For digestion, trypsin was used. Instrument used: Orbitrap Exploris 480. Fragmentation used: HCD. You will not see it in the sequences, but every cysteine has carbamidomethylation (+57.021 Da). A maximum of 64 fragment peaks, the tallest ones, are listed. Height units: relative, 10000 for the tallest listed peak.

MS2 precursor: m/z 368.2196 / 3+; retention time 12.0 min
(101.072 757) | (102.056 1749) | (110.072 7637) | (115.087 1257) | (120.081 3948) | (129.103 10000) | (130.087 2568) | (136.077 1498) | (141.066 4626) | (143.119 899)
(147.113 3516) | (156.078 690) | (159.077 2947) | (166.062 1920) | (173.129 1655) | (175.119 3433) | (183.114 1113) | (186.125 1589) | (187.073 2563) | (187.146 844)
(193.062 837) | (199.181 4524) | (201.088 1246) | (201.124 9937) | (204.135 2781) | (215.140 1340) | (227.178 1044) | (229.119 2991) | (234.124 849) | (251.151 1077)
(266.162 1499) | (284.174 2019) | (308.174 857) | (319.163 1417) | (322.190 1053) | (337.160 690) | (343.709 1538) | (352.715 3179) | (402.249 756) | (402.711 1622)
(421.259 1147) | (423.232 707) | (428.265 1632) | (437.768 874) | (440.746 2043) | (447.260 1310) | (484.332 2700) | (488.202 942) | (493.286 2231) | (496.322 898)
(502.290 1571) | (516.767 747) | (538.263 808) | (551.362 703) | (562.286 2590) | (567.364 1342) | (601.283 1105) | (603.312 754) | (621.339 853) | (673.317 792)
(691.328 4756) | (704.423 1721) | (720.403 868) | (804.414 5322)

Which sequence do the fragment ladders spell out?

The 3+ precursor at m/z 368.2196 corresponds to a neutral mass of 1101.637 Da.

y ladder, read from the C-terminal end, beginning with water plus a proton (19.018):
y1 147.113: +128.095 = K
y2 284.174: +137.061 = H
y4 496.322: +212.148 = perhaps L/I + V (order unknown)
y5 567.364: +71.042 = A
y6 704.423: +137.059 = H
From the last y ion up to MH+: 398.22 = residues not identified by this step

The b-ion series, read from the N-terminus, with a start of 1.007 (one proton):
b2 229.119: +228.112 = perhaps D + L/I, or E + V, or M + P (order unknown)
b(n) 720.403: +491.284 = residues not identified by this step
Mass difference, last b ion to MH+ minus H2O: 364.23 = residues not identified by this step

Given the precursor mass, the b ion at 229.119 and the y ion at 704.423 break bonds that are 170.11 apart: perhaps A + V, or G + L/I (order unknown)
Given the precursor mass, the b ion at 720.403 and the y ion at 496.322 break bonds that are 113.07 apart: L/I
Given the precursor mass, the b ion at 720.403 and the y ion at 284.174 break bonds that are 99.07 apart: V

That gives <228.112><170.11>HALVHK; these steps do not settle the rest. Read L as L or I.

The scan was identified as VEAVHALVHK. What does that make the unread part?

- VE: calculated 228.111, observed 228.112
- AV: calculated 170.106, observed 170.11
Whole peptide: calculated 1101.629 Da, measured 1101.637.

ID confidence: 99%
Labelled peaks:
- 102.056: Imm-E
- 110.072: Imm-H
- 129.103: y1-H2O+
- 130.087: y1-NH3+
- 147.113: y1+
- 201.124: a2+
- 229.119: b2+
- 266.162: y2-H2O+
- 284.174: y2+
- 308.174: internal AVH
- 322.190: internal HAL
- 352.715: y6++
- 402.249: y7++
- 421.259: internal VHAL
- 437.768: y8++
- 493.286: y9-H2O++
- 496.322: y4+
- 502.290: y9++
- 567.364: y5+
- 704.423: y6+
- 720.403: b7+